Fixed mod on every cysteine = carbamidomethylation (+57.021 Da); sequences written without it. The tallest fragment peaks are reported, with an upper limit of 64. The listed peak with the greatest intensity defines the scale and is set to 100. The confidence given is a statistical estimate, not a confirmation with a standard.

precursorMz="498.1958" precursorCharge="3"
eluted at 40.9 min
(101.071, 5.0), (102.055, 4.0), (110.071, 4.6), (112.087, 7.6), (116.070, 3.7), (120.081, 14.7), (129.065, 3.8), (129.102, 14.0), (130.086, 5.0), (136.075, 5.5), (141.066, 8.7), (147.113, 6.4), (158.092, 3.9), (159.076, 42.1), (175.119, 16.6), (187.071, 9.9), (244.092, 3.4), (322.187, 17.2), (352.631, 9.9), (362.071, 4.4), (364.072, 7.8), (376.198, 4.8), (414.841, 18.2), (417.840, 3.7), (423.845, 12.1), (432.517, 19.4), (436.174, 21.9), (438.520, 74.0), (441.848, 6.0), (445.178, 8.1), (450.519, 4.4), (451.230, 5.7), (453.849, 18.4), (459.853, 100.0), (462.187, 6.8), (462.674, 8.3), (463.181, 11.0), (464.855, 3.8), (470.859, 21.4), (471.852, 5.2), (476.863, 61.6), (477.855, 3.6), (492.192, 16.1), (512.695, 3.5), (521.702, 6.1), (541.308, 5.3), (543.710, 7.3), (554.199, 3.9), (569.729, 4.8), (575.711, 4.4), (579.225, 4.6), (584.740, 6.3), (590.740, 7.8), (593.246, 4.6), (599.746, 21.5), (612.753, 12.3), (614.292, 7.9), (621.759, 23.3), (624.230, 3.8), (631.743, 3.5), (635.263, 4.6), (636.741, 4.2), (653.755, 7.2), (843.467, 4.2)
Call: none found
Precursor neutral mass: 1491.566 Da

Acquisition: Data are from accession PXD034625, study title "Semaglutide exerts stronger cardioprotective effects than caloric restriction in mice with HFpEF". The sample was taken from Mus musculus. Sample details: material: blood plasma. The proteins were cleaved with trypsin. Precursor fragmentation: HCD.